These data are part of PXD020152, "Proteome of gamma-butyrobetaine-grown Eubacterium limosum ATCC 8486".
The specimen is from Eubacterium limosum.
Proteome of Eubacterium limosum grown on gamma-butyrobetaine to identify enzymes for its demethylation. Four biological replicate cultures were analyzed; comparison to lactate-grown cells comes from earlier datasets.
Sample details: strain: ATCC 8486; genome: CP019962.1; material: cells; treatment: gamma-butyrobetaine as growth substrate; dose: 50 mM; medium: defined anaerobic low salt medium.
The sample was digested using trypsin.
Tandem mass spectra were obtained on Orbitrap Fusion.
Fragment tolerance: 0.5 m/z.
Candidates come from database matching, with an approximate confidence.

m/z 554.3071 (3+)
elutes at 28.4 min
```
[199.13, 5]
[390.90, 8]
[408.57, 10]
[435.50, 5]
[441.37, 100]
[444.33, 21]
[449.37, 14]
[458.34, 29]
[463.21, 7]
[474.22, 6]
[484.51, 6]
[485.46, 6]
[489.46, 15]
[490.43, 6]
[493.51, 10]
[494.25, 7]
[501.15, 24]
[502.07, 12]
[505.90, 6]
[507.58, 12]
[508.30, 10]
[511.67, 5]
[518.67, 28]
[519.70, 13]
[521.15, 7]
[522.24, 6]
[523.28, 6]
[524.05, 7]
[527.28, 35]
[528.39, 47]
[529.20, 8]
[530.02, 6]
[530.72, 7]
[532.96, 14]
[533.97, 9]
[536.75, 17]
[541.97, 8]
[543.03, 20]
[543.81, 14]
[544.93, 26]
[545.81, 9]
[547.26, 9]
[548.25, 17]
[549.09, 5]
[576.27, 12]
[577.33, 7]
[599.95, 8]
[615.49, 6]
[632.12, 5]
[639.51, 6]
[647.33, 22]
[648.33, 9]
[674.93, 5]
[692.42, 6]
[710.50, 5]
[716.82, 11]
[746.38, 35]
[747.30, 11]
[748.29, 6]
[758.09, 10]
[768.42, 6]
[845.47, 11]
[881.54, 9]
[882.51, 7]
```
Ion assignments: y4 = 463.21; y5 +L = 576.27; y6 +A = 647.33; y7 +V = 746.38; y8 +V = 845.47; y10(2+) +SL = 523.28; b7(2+) = 408.57; b8(2+) +V = 458.34; b11(2+) +VAL = 599.95; b13(2+) +NA = 692.42; b14(2+) +M = 758.09; b8-H2O(2+) = 449.37; y6+i = 648.33; y7+i = 747.30
Putative peptide: RKEDSSLVVALNAMK (99%)
Elemental formula: C70H125N21O23S; Calculated mass: 1659.8978 Da; Error: +1.0 ppm; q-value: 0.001; Organism: Eubacterium limosum; Order taken from the database: R1-S5, S6-L7, N12-A13